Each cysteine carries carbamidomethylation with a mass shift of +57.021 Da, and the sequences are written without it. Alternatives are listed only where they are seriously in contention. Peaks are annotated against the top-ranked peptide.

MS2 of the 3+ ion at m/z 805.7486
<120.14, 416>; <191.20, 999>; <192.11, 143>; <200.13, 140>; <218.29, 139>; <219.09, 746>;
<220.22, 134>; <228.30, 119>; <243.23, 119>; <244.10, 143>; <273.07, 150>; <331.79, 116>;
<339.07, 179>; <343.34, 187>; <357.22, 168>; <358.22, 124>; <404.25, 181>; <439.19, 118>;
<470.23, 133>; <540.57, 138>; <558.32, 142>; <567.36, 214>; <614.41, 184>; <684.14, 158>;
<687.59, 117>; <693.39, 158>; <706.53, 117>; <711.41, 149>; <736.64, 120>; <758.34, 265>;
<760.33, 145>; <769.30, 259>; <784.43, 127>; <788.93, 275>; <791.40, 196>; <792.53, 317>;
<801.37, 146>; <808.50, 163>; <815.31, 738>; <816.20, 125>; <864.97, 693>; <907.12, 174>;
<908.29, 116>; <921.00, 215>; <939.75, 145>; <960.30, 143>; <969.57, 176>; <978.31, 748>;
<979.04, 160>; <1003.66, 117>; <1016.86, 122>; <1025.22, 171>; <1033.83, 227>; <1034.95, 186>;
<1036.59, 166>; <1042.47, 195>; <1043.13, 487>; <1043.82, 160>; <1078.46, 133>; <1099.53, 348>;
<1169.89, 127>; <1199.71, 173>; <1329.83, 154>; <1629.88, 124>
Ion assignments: 218.29 y2, 404.25 y4, 567.36 y5, 808.50 y7, 1036.59 y9, 1199.71 y10, 758.34 y12 2+, 815.31 y13 2+, 921.00 y15 2+, 978.31 y16 2+, 1042.47 y17 2+, 219.09 b2, 200.13 y2-H2O, 791.40 y7-NH3, 558.32 b5-NH3, 191.20 a2, 1099.53 b18 2+ or y18 2+, 120.14 Imm-F
Top hit: AFIENLVNWEYVEKLYGEAK
Est. probability: 0.99
Chemical formula: C114H167N25O33
Calculated monoisotopic mass: 2414.2158 Da
Precursor error: +3.4 ppm
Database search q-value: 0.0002
Taxon: Methylorubrum extorquens

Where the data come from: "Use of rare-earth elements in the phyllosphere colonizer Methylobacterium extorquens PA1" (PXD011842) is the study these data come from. This sample is of Methylorubrum extorquens PA1 origin. Experimental condition: strain: PA1; material: bacterial cells. The digestion used trypsin. Instrument and fragmentation method: Orbitrap Fusion, HCD. Expect fragment mass errors of up to 0.5 m/z.